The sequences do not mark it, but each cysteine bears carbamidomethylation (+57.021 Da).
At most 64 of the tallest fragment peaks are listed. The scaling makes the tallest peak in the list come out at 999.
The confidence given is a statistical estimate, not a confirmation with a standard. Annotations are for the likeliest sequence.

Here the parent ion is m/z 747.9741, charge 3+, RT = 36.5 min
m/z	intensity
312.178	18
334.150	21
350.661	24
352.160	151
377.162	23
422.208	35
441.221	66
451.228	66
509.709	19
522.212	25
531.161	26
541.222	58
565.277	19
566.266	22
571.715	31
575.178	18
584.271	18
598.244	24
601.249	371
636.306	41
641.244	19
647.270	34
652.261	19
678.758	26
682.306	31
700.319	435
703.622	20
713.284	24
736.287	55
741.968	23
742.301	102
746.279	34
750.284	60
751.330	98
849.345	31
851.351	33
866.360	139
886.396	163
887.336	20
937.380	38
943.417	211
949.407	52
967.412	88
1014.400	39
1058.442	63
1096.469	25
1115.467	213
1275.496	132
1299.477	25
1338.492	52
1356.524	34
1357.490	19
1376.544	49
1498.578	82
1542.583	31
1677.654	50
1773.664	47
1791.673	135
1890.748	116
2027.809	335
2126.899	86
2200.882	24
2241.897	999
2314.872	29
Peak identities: 312.178 [y(2) +HR]; 441.221 [y(3) +E]; 601.249 [y(4) +C]; 700.319 [y(5) +V]; 350.661 [y(5)++]; 886.396 [y(6) +W]; 943.417 [y(7) +G]; 1058.442 [y(8) +D]; 1115.467 [y(9) +G]; 1275.496 [y(10) +C]; 1376.544 [y(11) +T]; 746.279 [y(12)++ +D]; 1677.654 [y(14) +AD]; 1791.673 [y(15) +N]; 1890.748 [y(16) +V]; 2027.809 [y(17) +H]; 1014.400 [y(17)++]; 2126.899 [y(18) +V]; 352.160 [b(3) +DVH]; 451.228 [b(4) +V]; 565.277 [b(5) +N]; 636.306 [b(6) +A]; 751.330 [b(7) +D]; 866.360 [b(8) +D]; 967.412 [b(9) +T]; 1299.477 [b(12) +CGD]; 1356.524 [b(13) +G]; 678.758 [b(13)++]; 1542.583 [b(14) +W]; 682.306 [y(5)-H2O]; 1773.664 [y(15)-H2O]; 887.336 [y(15)-H2O++]; 334.150 [b(3)-H2O]; 849.345 [b(8)-NH3]; 949.407 [b(9)-H2O]; 641.244 [b(12)-H2O++]; 1338.492 [b(13)-H2O]; 741.968 [p-H2O+++]; 742.301 [p-NH3+++]; 2241.897 [p]
Possible peptides:
1) DVHVNADDTCGDGWVCEHR (firm)
Modifications: only the fixed ones; Formula: C90H132N30O34S2; Backbone bonds with an ion: 17 of 18; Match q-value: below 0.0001; Neutral mass: 2240.900 Da; Residues whose order the peaks leave open: H18-R19

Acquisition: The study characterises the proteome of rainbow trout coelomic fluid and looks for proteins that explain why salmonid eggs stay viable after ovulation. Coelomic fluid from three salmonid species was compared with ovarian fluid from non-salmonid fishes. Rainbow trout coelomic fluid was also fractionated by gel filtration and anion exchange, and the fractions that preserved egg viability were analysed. The proteins had been digested by trypsin. Instrument = timsTOF Pro.